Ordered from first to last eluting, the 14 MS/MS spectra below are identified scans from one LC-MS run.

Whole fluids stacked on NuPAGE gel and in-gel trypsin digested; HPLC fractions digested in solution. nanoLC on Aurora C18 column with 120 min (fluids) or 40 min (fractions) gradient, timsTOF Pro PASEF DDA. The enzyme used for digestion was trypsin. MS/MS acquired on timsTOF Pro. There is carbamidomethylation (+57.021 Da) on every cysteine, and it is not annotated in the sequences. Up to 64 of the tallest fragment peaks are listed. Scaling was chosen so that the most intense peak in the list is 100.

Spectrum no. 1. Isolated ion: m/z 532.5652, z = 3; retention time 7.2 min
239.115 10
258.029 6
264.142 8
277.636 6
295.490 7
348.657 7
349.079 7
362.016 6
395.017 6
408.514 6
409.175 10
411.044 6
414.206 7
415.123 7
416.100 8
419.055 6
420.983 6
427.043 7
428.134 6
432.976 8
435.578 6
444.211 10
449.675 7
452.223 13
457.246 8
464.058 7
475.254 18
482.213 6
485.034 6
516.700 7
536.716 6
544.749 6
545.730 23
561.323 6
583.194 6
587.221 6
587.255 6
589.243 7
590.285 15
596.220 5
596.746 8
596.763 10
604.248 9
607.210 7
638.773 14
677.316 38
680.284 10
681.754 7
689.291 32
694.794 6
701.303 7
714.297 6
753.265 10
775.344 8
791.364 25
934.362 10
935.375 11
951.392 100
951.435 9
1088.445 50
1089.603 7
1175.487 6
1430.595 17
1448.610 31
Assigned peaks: 457.246: y4-H2O, 475.254: y4, 590.285: y5, 638.773: y11(2+), 677.316: y6, 680.284: y12-H2O(2+), 689.291: y12(2+), 791.364: y7, 934.362: y8-NH3, 951.392: y8, 1088.445: y9, 1430.595: y13-H2O, 1448.610: y13
First choice: FATSTHCNSDQTAR
Estimated probability: 99%
Next best: none
Neutral mass: 1594.674 Da

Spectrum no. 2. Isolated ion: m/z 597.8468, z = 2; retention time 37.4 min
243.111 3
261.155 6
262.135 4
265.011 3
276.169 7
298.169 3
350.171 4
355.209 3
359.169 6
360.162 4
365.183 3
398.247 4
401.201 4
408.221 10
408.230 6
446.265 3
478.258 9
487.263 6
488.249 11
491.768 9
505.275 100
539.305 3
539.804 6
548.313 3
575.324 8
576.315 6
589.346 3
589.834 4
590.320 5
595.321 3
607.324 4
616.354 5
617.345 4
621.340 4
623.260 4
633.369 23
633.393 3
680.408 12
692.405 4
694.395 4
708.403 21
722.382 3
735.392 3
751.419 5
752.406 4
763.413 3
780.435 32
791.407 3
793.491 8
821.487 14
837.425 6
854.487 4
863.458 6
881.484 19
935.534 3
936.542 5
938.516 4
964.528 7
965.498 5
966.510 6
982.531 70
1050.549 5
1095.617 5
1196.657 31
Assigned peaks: 261.155: y2, 276.169: internal FK, 350.171: internal TTF, 359.169: internal PFN, 408.221: y3, 487.263: y4-H2O, 488.249: y4-NH3, 491.768: y8(2+), 505.275: y4, 539.305: y9-H2O(2+), 548.313: y9(2+), 633.369: y5, 763.413: y6-NH3, 780.435: y6, 881.484: y7, 964.528: y8-H2O, 965.498: y8-NH3, 982.531: y8, 1095.617: y9
First choice: VITTFKPFNK
Estimated probability: 99%
Next best: none
Neutral mass: 1193.679 Da

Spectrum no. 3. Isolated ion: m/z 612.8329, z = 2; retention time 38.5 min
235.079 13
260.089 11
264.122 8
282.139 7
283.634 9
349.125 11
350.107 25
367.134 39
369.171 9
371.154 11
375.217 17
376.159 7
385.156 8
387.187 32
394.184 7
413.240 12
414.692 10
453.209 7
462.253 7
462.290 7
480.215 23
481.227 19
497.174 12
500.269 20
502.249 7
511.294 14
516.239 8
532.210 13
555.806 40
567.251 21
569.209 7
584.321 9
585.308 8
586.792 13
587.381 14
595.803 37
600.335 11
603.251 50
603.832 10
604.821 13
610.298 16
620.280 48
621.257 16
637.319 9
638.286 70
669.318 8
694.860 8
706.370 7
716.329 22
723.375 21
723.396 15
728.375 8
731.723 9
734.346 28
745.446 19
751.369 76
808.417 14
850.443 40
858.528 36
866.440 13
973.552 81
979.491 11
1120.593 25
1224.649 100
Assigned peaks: 235.079: b2-NH3, 349.125: b3-H2O, 350.107: b3-NH3, 367.134: b3, 375.217: y3, 387.187: internal DLSA, 413.240: internal AIVE, 453.209: internal HDLS, 480.215: b4, 555.806: y10(2+), 567.251: b5, 587.381: y5, 603.832: p-H2O(2+), 620.280: b6-H2O, 621.257: b6-NH3, 638.286: b6, 723.375: a7, 734.346: b7-NH3, 745.446: y7, 751.369: b7, 850.443: b8, 858.528: y8, 973.552: y9, 979.491: b9, 1224.649: p
First choice: NHDLSAIVEVK
Estimated probability: 99%
Next best: none
Neutral mass: 1223.651 Da

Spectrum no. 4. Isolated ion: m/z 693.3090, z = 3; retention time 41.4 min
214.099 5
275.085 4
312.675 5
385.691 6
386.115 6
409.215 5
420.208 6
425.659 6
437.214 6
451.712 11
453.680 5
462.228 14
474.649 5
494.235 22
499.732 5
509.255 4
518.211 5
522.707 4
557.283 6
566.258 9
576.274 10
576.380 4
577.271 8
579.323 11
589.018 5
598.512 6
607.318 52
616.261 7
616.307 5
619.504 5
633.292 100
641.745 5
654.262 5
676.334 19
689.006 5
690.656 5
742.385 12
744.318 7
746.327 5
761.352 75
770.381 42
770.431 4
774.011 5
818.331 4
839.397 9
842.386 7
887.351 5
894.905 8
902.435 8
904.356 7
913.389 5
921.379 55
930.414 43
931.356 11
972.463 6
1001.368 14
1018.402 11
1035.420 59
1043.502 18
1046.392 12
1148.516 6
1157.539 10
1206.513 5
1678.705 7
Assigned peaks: 385.691: b7(2+), 409.215: a4, 437.214: b4, 462.228: y4, 494.235: b5, 518.211: y9(2+), 576.274: y5, 579.323: a6, 607.318: b6, 616.261: y6-NH3, 633.292: y6, 742.385: a7, 744.318: y7-NH3, 761.352: y7, 770.381: b7, 904.356: y8-NH3, 921.379: y8, 930.414: b8, 1018.402: y9-NH3, 1035.420: y9, 1043.502: b9, 1148.516: y10, 1157.539: b10
First choice: ADHLGLYCINCQGNTEGR
Estimated probability: 99%
Next best: none
Neutral mass: 2076.905 Da

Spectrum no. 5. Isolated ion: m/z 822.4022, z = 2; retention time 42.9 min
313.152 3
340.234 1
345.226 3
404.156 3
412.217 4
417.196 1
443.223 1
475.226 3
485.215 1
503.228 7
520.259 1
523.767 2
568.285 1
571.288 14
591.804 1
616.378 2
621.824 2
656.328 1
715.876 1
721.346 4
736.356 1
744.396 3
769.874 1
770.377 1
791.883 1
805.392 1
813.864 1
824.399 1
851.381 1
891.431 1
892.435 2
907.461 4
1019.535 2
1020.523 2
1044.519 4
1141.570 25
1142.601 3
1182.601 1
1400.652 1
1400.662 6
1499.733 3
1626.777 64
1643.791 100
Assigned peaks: 345.226: y3, 404.156: b4, 443.223: y4-NH3, 485.215: b5-H2O, 503.228: b5, 568.285: internal PHYAV, 571.288: y10(2+), 656.328: y6-NH3, 744.396: y7, 769.874: y14-H2O(2+), 770.377: y14-NH3(2+), 907.461: y8, 1044.519: y9, 1141.570: y10, 1400.662: y12, 1499.733: y13, 1643.791: p
First choice: SGVCVPHYAVNDGIR
Estimated probability: 99%
Next best: none
Neutral mass: 1642.790 Da

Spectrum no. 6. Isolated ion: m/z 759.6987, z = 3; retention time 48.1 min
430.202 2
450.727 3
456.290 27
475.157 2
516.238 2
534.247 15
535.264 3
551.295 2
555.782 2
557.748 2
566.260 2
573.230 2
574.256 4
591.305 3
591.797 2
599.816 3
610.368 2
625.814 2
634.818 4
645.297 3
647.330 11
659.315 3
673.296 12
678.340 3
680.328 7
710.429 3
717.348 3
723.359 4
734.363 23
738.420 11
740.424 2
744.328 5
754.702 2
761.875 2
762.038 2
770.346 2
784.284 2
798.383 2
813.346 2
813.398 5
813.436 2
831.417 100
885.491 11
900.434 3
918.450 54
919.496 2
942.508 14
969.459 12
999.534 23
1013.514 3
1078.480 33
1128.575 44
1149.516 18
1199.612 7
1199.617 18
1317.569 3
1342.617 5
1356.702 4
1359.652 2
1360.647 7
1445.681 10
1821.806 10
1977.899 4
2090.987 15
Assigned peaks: 450.727: y8-H2O(2+), 456.290: b4, 516.238: y4-H2O, 534.247: y4, 555.782: b11-H2O(2+), 566.260: y10-H2O(2+), 591.305: b12-H2O(2+), 591.797: b12-NH3(2+), 610.368: b6, 647.330: y5, 680.328: b13(2+), 710.429: a7, 717.348: y6-NH3, 734.363: y6, 738.420: b7, 770.346: y14(2+), 813.398: y7-H2O, 831.417: y7, 885.491: b8, 900.434: y8-H2O, 918.450: y8, 942.508: b9, 999.534: b10, 1078.480: y9, 1128.575: b11, 1149.516: y10, 1199.617: b12, 1317.569: y12-H2O, 1342.617: b13-NH3, 1359.652: b13, 1821.806: y17, 1977.899: y18, 2090.987: y19
First choice: SVLRPGQFGGEACSPSLTEER
Estimated probability: 99%
Next best: none
Neutral mass: 2276.074 Da

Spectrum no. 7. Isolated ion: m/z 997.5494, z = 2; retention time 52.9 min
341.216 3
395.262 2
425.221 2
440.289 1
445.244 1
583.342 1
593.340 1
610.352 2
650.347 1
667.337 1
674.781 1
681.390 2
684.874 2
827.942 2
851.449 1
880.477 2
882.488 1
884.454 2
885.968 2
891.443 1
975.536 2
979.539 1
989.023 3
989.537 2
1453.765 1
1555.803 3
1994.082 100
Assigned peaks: 341.216: b3, 440.289: b4, 610.352: b6-H2O, 681.390: b7-H2O, 880.477: y7, 884.454: y16(2+), 979.539: y8, 989.023: p-NH3(2+), 1453.765: y13, 1994.082: p
First choice: LINVTSASTQVTNKINYK
Estimated probability: 90%
Next best: none
Neutral mass: 1993.084 Da

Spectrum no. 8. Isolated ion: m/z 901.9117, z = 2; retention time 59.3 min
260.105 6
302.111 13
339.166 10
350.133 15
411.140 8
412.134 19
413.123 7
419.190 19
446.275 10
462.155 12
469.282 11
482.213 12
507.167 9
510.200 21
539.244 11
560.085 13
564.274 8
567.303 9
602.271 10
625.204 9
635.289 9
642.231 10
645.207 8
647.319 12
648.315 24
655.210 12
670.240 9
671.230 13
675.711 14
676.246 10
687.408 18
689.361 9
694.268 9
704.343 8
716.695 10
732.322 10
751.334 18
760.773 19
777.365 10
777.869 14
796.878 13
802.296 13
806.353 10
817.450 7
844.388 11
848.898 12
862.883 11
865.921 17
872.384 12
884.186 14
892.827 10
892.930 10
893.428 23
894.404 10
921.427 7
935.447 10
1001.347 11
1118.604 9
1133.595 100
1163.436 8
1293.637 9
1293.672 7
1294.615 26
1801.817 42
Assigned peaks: 350.133: internal EGY, 411.140: b3, 446.275: y4, 510.200: b4, 567.303: y10(2+), 647.319: y11(2+), 670.240: b5, 687.408: y6, 1133.595: y10, 1293.637: y11
First choice: YSCVCPEGYQLLGTR
Estimated probability: 90%
Next best: none
Neutral mass: 1801.809 Da

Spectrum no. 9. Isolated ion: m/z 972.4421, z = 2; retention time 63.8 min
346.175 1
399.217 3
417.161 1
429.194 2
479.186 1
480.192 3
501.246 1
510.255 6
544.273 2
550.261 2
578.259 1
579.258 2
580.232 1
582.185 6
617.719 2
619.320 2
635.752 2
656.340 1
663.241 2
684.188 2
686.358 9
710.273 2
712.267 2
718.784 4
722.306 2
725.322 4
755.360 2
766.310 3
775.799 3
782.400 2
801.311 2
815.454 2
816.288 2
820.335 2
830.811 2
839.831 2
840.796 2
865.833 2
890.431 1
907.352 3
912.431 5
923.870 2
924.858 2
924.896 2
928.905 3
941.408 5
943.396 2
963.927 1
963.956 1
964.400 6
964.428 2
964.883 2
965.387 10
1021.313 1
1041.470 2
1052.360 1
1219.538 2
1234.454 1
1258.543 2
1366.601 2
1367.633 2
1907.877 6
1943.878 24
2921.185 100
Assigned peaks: 479.186: b3, 550.261: a4, 578.259: b4, 686.358: y6, 725.322: b5, 941.408: b7, 963.927: p-NH3(2+), 964.428: p-NH3(2+)+i, 1219.538: y11, 1258.543: b10, 1366.601: y12
First choice: WEYVFTDTTDPTANQR
Estimated probability: 90%
Next best: none
Neutral mass: 1942.870 Da

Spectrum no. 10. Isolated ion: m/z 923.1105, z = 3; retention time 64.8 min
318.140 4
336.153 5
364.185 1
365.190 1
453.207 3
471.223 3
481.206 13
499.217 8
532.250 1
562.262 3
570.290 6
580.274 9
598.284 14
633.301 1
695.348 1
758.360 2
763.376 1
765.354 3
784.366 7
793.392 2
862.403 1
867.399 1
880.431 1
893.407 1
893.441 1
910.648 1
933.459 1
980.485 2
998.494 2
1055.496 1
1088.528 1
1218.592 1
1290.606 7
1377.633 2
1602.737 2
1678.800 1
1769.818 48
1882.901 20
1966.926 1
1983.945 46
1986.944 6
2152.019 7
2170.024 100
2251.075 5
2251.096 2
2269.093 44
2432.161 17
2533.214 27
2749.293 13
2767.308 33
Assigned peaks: 318.140: b3-H2O, 336.153: b3, 364.185: internal TYV, 471.223: a4, 481.206: b4-H2O, 499.217: b4, 532.250: y4-NH3, 570.290: a5, 580.274: b5-H2O, 598.284: b5, 784.366: b6, 867.399: b7-H2O, 893.407: y7, 980.485: b8-H2O, 998.494: b8, 1290.606: y11, 1377.633: y12, 1769.818: y16, 1882.901: y17, 1966.926: y18-NH3, 1983.945: y18, 2152.019: y19-H2O, 2170.024: y19, 2251.096: y20-H2O, 2269.093: y20, 2432.161: y21, 2533.214: y22, 2767.308: p
First choice: SFTYVWTLPASHSPGKDETNCLTR
Estimated probability: 90%
Next best: none
Neutral mass: 2766.310 Da

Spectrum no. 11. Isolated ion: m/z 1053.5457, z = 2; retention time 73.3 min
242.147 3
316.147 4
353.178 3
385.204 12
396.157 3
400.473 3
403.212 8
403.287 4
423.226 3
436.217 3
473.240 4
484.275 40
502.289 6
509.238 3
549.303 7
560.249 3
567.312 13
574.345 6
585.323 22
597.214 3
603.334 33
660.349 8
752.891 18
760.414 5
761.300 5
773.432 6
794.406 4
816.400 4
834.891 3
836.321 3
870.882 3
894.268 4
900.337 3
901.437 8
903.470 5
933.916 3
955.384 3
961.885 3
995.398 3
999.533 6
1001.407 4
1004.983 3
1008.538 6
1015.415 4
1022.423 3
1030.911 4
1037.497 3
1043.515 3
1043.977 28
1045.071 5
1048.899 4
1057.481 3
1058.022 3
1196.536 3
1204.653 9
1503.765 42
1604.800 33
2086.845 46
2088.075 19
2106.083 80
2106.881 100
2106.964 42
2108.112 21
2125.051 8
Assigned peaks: 385.204: b4-H2O, 403.212: b4, 484.275: b5-H2O, 502.289: b5, 574.345: y5, 585.323: b6-H2O, 603.334: b6, 760.414: y7, 794.406: y15-NH3(2+), 1008.538: y9, 1204.653: y11, 1503.765: y14, 1604.800: y15, 2106.083: p
First choice: STLTVTPDSPVFTGETVNLK
Estimated probability: 90%
Next best: none
Neutral mass: 2105.077 Da

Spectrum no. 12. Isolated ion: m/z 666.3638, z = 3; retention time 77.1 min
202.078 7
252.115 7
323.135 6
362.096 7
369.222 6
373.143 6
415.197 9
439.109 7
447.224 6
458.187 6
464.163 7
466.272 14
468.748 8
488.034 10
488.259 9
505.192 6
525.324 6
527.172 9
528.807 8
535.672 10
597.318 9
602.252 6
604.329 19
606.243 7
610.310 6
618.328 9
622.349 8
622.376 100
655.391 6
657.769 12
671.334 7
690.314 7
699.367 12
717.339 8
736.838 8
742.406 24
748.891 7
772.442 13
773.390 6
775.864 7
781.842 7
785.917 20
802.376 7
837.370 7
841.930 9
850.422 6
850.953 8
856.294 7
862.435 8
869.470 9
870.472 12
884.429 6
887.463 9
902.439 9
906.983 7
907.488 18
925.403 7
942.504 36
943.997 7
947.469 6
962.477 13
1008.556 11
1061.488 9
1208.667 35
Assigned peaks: 468.748: y8(2+), 525.324: y4, 604.329: y11(2+), 622.376: y5, 742.406: y13(2+), 785.917: y14(2+), 841.930: y15-NH3(2+), 906.983: y16(2+), 942.504: y17(2+)
First choice: LALESYLSALQADPPRPR
Estimated probability: 90%
Next best: none
Neutral mass: 1996.070 Da

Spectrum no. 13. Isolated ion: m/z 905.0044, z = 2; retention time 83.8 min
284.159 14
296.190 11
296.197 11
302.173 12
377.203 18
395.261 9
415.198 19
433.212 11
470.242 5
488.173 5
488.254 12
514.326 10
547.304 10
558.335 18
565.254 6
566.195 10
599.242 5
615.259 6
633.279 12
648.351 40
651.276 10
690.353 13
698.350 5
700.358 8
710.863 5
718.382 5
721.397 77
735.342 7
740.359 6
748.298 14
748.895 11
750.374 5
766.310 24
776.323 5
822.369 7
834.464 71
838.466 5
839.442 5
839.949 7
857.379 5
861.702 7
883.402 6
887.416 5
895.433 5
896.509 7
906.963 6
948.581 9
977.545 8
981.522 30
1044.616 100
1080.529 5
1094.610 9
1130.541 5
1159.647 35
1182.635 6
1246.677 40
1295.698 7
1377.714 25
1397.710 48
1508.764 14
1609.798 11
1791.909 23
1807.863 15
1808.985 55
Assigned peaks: 296.197: b3-H2O, 377.203: y3, 395.261: b4-H2O, 514.326: b5, 547.304: y5, 648.351: y6, 690.353: y13-NH3(2+), 834.464: y8, 839.442: y16-H2O(2+), 839.949: y16-NH3(2+), 981.522: y9, 1094.610: y10, 1295.698: y12
First choice: LISVTNSLFSVTGIETK
Estimated probability: 90%
Next best: none
Neutral mass: 1807.994 Da

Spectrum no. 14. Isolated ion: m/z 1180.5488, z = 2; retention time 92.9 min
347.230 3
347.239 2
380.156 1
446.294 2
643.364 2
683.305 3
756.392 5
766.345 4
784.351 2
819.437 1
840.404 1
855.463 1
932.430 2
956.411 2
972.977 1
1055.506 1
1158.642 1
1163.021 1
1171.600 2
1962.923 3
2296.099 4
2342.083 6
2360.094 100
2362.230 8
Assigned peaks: 347.230: y3, 380.156: b3-H2O, 446.294: y4, 683.305: b6, 756.392: y6, 766.345: b7-H2O, 784.351: b7, 855.463: y7, 932.430: y17(2+), 956.411: b9, 972.977: y18-H2O(2+), 1055.506: y19(2+), 1962.923: y18, 2360.094: p
First choice: YSFVGETGDYSADIVYM[Oxidation]VLSK
Estimated probability: 99%
Next best: none
Neutral mass: 2359.083 Da